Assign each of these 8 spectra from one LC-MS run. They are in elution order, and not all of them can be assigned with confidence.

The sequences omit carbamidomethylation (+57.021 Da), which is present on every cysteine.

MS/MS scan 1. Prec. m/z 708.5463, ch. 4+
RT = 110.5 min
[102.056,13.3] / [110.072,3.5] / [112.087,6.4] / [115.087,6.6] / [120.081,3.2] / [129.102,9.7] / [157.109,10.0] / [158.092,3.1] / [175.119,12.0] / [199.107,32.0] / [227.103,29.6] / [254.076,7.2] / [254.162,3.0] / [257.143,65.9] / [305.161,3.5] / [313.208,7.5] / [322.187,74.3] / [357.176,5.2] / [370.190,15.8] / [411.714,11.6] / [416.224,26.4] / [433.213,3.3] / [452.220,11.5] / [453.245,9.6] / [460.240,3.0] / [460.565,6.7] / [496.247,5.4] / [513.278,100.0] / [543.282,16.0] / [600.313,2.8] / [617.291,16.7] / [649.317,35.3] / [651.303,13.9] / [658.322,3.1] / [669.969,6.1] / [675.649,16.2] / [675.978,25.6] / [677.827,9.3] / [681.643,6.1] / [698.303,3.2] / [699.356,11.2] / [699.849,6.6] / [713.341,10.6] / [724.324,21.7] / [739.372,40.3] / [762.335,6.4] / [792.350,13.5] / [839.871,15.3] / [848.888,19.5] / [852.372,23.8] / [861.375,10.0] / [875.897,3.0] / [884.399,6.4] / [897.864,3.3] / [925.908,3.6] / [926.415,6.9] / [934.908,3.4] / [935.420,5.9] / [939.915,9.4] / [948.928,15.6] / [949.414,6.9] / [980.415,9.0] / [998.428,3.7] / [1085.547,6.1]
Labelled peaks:
- 175.119: y(1) +R
- 416.224: y(4) +PSG
- 513.278: y(5) +P
- 257.143: y(5)^2+
- 739.372: y(7) +PE
- 370.190: y(7)^2+
- 313.208: b(2) +RR
- 157.109: b(2)^2+
- 411.714: b(7)^2+
- 460.240: b(8)^2+ +P
- 698.303: b(12)^2+
- 762.335: b(14)^2+ +GA
- 158.092: y(1)-NH3
- 496.247: y(5)-NH3
- 1085.547: b(10)-H3PO4
- 543.282: b(10)-H3PO4^2+
- 649.317: b(12)-H3PO4^2+
- 677.827: b(13)-H3PO4^2+
- 713.341: b(14)-H3PO4^2+
- 199.107: internal-EP-CO
- 227.103: internal-EP
- 102.056: imm(E)
- 112.087: imm(R-NH3)
Best candidate: RREEGPPPPS[Phospho]PDGASS[Phospho]DAEPEPPSGR - tentative or RREEGPPPPS[Phospho]PDGAS[Phospho]SDAEPEPPSGR - tentative
Source protein: Structural maintenance of chromosomes protein 4 (SMC4, Q9NTJ3)

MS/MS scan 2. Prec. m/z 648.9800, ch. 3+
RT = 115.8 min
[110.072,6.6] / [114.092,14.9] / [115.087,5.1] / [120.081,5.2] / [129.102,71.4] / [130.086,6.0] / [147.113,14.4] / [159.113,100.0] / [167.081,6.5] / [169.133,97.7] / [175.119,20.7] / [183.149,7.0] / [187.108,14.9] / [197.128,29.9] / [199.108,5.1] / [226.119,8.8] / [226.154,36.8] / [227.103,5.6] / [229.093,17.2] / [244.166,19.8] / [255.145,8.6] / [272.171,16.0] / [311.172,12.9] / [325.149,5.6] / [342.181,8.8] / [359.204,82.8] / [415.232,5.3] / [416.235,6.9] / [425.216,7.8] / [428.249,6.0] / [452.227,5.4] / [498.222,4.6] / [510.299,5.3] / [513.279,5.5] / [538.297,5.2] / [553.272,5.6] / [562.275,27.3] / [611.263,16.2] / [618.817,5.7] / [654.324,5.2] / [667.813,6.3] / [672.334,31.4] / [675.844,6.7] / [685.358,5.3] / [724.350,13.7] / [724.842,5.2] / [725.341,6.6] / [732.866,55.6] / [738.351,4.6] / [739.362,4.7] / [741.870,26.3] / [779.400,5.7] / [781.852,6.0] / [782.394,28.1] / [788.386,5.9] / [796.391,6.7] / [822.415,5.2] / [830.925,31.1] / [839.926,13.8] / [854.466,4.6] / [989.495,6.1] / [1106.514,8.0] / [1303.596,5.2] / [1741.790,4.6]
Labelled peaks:
- 175.119: y(1) +R
- 272.171: y(2) +P
- 359.204: y(3) +S
- 672.334: y(6) +PTD
- 498.222: y(8)^2+ +RS[Phospho]
- 611.263: y(10)^2+ +PE
- 667.813: y(11)^2+ +L
- 724.842: y(12)^2+ +N
- 781.852: y(13)^2+ +N
- 187.108: b(2) +SV
- 255.145: y(2)-NH3
- 342.181: y(3)-NH3
- 654.324: y(6)-H2O
- 562.275: y(10)-H3PO4^2+
- 618.817: y(11)-H3PO4^2+
- 675.844: y(12)-H3PO4^2+
- 732.866: y(13)-H3PO4^2+
- 782.394: y(14)-H3PO4^2+
- 1741.790: y(15)-NH3
- 830.925: y(15)-H3PO4^2+
- 788.386: b(15)-H3PO4^2+
- 159.113: a(2)
- 169.133: internal-VP-CO
- 197.128: internal-VP
- 199.108: internal-PT
- 227.103: internal-PE
- 229.093: internal-NN
- 311.172: internal-PVN
- 425.216: internal-PVNN
- 538.297: internal-PVNNL
- 725.341: y(12)^2+ isotope
Best candidate: SVPVNNLPERS[Phospho]PTDSPR - confident
PTMs: phosphorylation on S11; Monoisotopic mass: 1943.9102 Da; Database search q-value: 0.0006; Source protein: Centromere protein F (CENPF, P49454)

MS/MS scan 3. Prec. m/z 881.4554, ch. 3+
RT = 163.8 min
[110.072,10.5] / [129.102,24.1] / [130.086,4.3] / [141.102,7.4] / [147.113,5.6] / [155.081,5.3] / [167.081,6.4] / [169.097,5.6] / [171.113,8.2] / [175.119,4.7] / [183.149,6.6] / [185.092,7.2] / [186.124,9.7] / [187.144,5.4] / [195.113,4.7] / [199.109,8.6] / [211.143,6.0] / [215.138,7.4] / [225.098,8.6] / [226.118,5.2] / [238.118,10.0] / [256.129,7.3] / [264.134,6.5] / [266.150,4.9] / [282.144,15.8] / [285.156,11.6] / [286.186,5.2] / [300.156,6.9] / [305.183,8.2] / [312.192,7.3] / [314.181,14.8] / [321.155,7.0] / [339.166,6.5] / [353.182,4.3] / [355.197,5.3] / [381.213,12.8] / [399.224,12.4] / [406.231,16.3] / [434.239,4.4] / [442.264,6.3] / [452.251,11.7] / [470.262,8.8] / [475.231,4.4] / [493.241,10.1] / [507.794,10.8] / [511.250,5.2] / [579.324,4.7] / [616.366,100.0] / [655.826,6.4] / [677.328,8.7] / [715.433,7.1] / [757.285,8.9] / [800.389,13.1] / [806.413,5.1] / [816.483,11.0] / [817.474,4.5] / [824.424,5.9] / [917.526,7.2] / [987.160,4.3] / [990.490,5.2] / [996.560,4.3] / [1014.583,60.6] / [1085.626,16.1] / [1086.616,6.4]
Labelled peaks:
- 147.113: y(1) +K
- 305.183: y(3) +SA
- 406.231: y(4) +T
- 616.366: y(6) +PI
- 715.433: y(7) +V
- 816.483: y(8) +T
- 917.526: y(9) +T
- 1014.583: y(10) +P
- 507.794: y(10)^2+
- 1085.626: y(11) +A
- 186.124: b(2) +GK
- 314.181: b(4) +GA
- 579.324: b(7) +PPA
- 824.424: b(10) +GTS
- 129.102: y(1)-H2O
- 130.086: y(1)-NH3
- 169.097: b(2)-NH3
- 226.118: b(3)-NH3
- 806.413: b(10)-H2O
- 990.490: b(12)-H3PO4
- 286.186: a(4)
- 155.081: internal-PG
- 167.081: internal-SP-H2O
- 171.113: internal-PT-CO
- 183.149: internal-PI-CO
- 185.092: internal-SP
- 187.144: internal-TL-CO
- 195.113: internal-PP
- 199.109: internal-PT
- 211.143: internal-PI
- 215.138: internal-TL
- 238.118: internal-PGT-H2O
- 256.129: internal-PGT
- 266.150: internal-APP
- 282.144: internal-PTT-H2O
- 300.156: internal-PTT
- 312.192: internal-PIT
- 399.224: internal-PTTV
- 470.262: internal-PGTTL
- 511.250: internal-PPAGTS
Best candidate: GKGAPPAGTSPS[Phospho]PGTTLAPTTVPITSAK - leaning or GKGAPPAGTSPSPGTT[Phospho]LAPTTVPITSAK - doubtful or GKGAPPAGTSPSPGT[Phospho]TLAPTTVPITSAK - doubtful or GKGAPPAGTS[Phospho]PSPGTTLAPTTVPITSAK - doubtful
Source protein: Beta-crystallin B1 (CRYBB1, P53674)

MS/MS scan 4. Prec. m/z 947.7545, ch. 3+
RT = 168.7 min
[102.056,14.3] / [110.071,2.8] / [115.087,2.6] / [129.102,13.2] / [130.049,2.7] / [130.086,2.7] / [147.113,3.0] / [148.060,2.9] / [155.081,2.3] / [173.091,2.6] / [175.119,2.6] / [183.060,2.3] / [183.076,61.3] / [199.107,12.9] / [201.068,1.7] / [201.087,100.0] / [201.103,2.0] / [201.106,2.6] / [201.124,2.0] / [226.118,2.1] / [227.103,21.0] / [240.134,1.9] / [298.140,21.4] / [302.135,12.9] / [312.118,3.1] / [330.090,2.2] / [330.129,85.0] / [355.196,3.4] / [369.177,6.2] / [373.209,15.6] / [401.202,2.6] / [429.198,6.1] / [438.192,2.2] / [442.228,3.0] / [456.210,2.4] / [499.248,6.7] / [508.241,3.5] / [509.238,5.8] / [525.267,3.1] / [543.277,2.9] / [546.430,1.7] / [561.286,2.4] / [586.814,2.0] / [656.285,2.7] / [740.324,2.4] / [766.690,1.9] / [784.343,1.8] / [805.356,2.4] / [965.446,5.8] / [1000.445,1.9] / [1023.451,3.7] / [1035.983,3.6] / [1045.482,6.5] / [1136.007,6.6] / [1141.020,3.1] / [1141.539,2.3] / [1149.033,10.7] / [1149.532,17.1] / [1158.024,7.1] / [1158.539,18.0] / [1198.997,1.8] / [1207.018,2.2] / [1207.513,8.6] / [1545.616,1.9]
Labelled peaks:
- 147.113: y(1) +K
- 373.209: y(3) +PE
- 740.324: y(6) +VTS[Phospho]
- 1207.018: y(21)^2+
- 130.049: b(1) +[Acetyl]-S
- 201.087: b(2) +A
- 330.129: b(3) +E
- 429.198: b(4) +V
- 129.102: y(1)-H2O
- 130.086: y(1)-NH3
- 355.196: y(3)-H2O
- 442.228: y(4)-H3PO4
- 543.277: y(5)-H3PO4
- 183.076: b(2)-H2O
- 312.118: b(3)-H2O
- 508.241: b(5)-H2O
- 102.056: a(1)
- 173.091: a(2)
- 302.135: a(3)
- 401.202: a(4)
- 199.107: internal-PE-CO
- 201.124: internal-VT
- 227.103: internal-PE
- 298.140: internal-PEA
- 369.177: internal-PEAA
- 456.210: internal-PEAAS
Best candidate: [Acetyl]-SAEVPEAASAEEQKEMEDKVTS[Phospho]PEK - fairly confident
PTMs: acetylation on the N-terminus and phosphorylation on S22; Monoisotopic mass: 2840.2311 Da; Source protein: cAMP-regulated phosphoprotein 19 (ARPP19, P56211)

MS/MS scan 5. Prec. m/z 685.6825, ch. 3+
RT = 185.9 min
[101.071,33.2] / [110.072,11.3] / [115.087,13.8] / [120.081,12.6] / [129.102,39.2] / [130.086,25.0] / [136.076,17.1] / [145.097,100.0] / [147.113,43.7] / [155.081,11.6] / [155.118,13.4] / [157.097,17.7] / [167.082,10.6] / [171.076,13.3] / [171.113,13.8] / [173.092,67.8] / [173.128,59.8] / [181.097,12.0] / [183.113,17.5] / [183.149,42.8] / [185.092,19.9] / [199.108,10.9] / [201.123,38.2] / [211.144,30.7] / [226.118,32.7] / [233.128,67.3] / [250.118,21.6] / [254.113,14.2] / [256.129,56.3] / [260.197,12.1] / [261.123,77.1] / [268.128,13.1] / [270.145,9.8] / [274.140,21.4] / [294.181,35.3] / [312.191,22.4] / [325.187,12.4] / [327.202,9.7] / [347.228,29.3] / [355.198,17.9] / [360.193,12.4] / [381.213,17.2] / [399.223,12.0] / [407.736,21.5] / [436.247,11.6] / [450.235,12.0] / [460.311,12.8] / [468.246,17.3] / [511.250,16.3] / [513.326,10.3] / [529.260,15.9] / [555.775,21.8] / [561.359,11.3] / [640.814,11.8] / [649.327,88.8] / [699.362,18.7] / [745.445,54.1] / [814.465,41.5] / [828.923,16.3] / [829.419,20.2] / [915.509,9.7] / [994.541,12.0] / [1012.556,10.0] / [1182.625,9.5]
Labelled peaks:
- 147.113: y(1) +K
- 260.197: y(2) +L
- 347.228: y(3) +S
- 460.311: y(4) +L
- 561.359: y(5) +T
- 745.445: y(7) +PS
- 555.775: y(10)^2+ +PTS[Phospho]
- 173.092: b(2) +TA
- 274.140: b(3) +T
- 129.102: y(1)-H2O
- 130.086: y(1)-NH3
- 814.465: y(8)-H3PO4
- 407.736: y(8)-H3PO4^2+
- 915.509: y(9)-H3PO4
- 640.814: y(12)-H2O^2+
- 155.081: b(2)-H2O
- 256.129: b(3)-H2O
- 355.198: b(4)-H2O
- 529.260: b(6)-H2O
- 145.097: a(2)
- 294.181: internal-PLT-H2O
- 312.191: internal-PLT
- 399.223: internal-SPLT
Best candidate: TATVSSPLTSPTS[Phospho]PSTLSLK - confident
PTMs: phosphorylation on S13; Monoisotopic mass: 2054.0184 Da; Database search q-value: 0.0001; Source protein: Bridging integrator 2 (BIN2, Q9UBW5)

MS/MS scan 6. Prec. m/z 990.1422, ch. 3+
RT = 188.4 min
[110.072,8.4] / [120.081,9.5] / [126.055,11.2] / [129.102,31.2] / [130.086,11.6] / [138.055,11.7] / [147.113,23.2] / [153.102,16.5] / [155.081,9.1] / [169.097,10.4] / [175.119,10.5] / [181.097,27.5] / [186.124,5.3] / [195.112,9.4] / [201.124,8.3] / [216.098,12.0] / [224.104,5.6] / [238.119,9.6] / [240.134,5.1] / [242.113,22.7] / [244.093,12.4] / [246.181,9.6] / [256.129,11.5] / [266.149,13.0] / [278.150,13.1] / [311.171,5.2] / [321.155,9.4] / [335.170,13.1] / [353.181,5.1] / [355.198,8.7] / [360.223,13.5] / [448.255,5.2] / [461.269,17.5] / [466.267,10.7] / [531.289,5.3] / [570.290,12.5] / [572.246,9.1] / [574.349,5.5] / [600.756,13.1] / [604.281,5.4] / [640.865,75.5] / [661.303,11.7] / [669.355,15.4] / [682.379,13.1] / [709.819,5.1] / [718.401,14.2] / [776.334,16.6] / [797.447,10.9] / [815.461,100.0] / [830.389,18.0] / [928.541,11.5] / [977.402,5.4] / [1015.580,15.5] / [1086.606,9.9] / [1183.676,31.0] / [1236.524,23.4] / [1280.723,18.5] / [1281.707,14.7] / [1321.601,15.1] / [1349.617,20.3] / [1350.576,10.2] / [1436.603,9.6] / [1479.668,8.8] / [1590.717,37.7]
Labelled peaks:
- 147.113: y(1) +K
- 246.181: y(2) +V
- 360.223: y(3) +N
- 461.269: y(4) +T
- 574.349: y(5) +L
- 718.401: y(7) +GS
- 815.461: y(8) +P
- 928.541: y(9) +L
- 1015.580: y(10) +S
- 1086.606: y(11) +A
- 1183.676: y(12) +P
- 1280.723: y(13) +P
- 640.865: y(13)^2+
- 244.093: b(2) +DQ
- 604.281: b(5) +GFR
- 661.303: b(6) +G
- 776.334: b(7) +D
- 977.402: b(10) +GGS
- 1236.524: b(13) +TTG
- 1349.617: b(14) +L
- 129.102: y(1)-H2O
- 130.086: y(1)-NH3
- 797.447: y(8)-H2O
- 682.379: y(14)-H2O^2+
- 709.819: b(15)-H3PO4^2+
- 1590.717: b(17)-H3PO4
- 216.098: a(2)
- 155.081: internal-PG
- 169.097: internal-PA
- 195.112: internal-PP
- 201.124: internal-SL
- 224.104: internal-PGS-H2O
- 238.119: internal-PAS-H2O
- 242.113: internal-PGS
- 256.129: internal-PAS
- 266.149: internal-PPA
- 353.181: internal-PPAS
- 355.198: internal-SLPG
- 466.267: internal-PPASL
- 570.290: internal-PGSLTN
- 120.081: imm(F)
Best candidate: DQGFRGDGGSTTGLS[Phospho]ATPPASLPGSLTNVK - leaning or DQGFRGDGGSTTGLSAT[Phospho]PPASLPGSLTNVK - doubtful
Source protein: Serine/threonine-protein kinase B-raf (BRAF, P15056)

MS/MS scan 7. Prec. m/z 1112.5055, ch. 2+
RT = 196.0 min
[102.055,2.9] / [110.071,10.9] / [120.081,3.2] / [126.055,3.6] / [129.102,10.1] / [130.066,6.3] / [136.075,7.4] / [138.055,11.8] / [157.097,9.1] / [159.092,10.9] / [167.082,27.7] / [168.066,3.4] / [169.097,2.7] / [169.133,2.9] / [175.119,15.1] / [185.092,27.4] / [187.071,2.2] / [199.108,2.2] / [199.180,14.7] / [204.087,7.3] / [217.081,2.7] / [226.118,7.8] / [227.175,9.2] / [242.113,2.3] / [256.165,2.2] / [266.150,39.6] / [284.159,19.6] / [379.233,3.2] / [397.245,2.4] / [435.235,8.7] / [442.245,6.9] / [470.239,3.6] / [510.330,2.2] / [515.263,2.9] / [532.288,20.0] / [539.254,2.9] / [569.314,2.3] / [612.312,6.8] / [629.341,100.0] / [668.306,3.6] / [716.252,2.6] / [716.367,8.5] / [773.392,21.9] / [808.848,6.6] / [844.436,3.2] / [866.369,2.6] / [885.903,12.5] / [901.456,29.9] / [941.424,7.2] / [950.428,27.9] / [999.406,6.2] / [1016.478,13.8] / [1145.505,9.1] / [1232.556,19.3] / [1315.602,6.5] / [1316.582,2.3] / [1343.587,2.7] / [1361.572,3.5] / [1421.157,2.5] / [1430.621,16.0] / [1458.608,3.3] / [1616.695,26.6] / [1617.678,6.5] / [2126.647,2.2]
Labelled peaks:
- 175.119: y(1) +R
- 435.235: y(3) +PY
- 532.288: y(4) +P
- 629.341: y(5) +P
- 716.367: y(6) +S
- 773.392: y(7) +G
- 844.436: y(8) +A
- 901.456: y(9) +G
- 1016.478: y(10) +D
- 1145.505: y(11) +E
- 1232.556: y(12) +S
- 999.406: y(18)^2+
- 227.175: b(2) +LL
- 510.330: b(5) +PSV
- 515.263: y(4)-NH3
- 612.312: y(5)-NH3
- 1343.587: y(13)-H2O
- 1430.621: y(14)-H3PO4
- 1616.695: y(15)-H3PO4
- 808.848: y(15)-H3PO4^2+
- 950.428: y(18)-H3PO4^2+
- 199.180: a(2)
- 157.097: internal-PS-CO
- 167.082: internal-PS-H2O
- 185.092: internal-PS
- 217.081: internal-ES
- 242.113: internal-GSP
- 266.150: internal-PSV-H2O
- 284.159: internal-PSV
- 397.245: internal-LPSV
- 470.239: internal-PSVW
- 102.055: imm(E)
- 136.075: imm(Y)
- 159.092: imm(W)
Best candidate: LLPSVWS[Phospho]ESEDGAGSPPPYR - confident
PTMs: phosphorylation on S7; Monoisotopic mass: 2222.9885 Da; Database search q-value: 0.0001; Source protein: Methyl-CpG-binding domain protein 1 (MBD1, Q9UIS9)

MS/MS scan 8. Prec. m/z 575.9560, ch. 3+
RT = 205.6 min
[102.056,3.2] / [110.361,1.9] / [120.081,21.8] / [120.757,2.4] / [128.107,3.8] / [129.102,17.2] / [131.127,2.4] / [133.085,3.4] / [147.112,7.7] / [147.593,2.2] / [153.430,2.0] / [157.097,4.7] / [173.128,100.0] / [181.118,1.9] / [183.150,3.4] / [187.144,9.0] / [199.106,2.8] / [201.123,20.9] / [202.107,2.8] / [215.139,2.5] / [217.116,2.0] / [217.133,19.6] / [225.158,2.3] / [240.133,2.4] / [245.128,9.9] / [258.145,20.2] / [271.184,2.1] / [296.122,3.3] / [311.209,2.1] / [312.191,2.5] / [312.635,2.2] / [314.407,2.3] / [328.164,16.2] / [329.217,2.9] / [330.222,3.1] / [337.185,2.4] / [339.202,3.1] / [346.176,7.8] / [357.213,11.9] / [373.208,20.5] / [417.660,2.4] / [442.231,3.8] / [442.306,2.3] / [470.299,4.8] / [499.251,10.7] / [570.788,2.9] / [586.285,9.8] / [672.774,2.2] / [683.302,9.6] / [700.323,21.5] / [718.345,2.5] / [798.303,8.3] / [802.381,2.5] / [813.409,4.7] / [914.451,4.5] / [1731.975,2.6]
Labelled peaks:
- 147.112: y(1) +K
- 373.208: y(3) +PE
- 798.303: y(7)
- 201.123: b(2) +SL
- 258.145: b(3) +G
- 357.213: b(4) +V
- 470.299: b(5) +L
- 129.102: y(1)-H2O
- 442.231: y(4)-H3PO4
- 499.251: y(5)-H3PO4
- 586.285: y(6)-H3PO4
- 700.323: y(7)-H3PO4
- 813.409: y(8)-H3PO4
- 914.451: y(9)-H3PO4
- 240.133: b(3)-H2O
- 339.202: b(4)-H2O
- 173.128: a(2)
- 329.217: a(4)
- 442.306: a(5)
- 157.097: internal-GV
- 187.144: internal-TL-CO
- 215.139: internal-TL
- 217.133: internal-PF-CO
- 245.128: internal-PF
- 328.164: internal-PFT-H2O
- 346.176: internal-PFT
- 102.056: imm(E)
- 120.081: imm(F)
Best candidate: SLGVLPFTLNSGS[Phospho]PEK - confident
PTMs: phosphorylation on S13; Monoisotopic mass: 1724.8386 Da; Source protein: Condensin-2 complex subunit D3 (NCAPD3, P42695)

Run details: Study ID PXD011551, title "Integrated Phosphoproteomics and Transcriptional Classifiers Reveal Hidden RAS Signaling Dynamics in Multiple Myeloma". Taxon: Homo sapiens. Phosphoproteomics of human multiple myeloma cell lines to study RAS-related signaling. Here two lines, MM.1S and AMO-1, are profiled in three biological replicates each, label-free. Sample details: health: multiple myeloma; strain: MM.1S; extract: phosphopeptide enrichment (Fe3+-IMAC). Digestion was done with trypsin. Instrument and fragmentation method: Q Exactive Plus, HCD.